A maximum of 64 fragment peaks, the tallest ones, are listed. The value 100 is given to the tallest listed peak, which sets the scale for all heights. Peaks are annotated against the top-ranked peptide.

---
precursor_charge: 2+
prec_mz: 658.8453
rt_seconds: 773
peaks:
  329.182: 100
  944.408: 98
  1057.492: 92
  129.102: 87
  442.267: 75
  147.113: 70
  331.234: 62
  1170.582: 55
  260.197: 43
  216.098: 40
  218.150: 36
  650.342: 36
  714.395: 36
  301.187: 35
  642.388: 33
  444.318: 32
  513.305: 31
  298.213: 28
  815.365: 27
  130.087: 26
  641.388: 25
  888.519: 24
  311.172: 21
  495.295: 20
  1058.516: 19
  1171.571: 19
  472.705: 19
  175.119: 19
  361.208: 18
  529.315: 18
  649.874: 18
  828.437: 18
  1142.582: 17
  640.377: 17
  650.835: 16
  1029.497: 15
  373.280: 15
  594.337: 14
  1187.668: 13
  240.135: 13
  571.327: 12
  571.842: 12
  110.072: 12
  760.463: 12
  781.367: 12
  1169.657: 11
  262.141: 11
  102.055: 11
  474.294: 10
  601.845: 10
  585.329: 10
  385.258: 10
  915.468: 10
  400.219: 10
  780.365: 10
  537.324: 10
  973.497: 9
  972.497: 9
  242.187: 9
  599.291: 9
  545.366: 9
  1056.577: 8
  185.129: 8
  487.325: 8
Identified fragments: 147.113 (y1), 260.197 (y2), 373.280 (y3), 599.291 (b5), 815.365 (b7), 944.408 (b8), 472.705 (b8++), 1057.492 (b9), 1170.582 (b10), 129.102 (y1-H2O), 130.087 (y1-NH3), 242.187 (y2-H2O), 1029.497 (a9), 1142.582 (a10), 102.055 (imm(E))
Candidate: RAEQNSEELLK, probability 0.99
Chemical formula: C54H93N17O21
Matched intensity: 36%
Source protein: RND efflux system, outer membrane lipoprotein, NodT family (Celly_2347, F0RGW2)
Protein positions: 416-426

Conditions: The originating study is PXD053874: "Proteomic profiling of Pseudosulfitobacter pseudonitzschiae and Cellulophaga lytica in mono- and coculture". The study covers Cellulophaga lytica and Pseudosulfitobacter pseudonitzschiae. Sample details: material: cells from agar colonies; medium: RMAR agar (1.2% agar). Protease used: trypsin. MS instrument: Orbitrap Exploris 480 | fragmentation: HCD.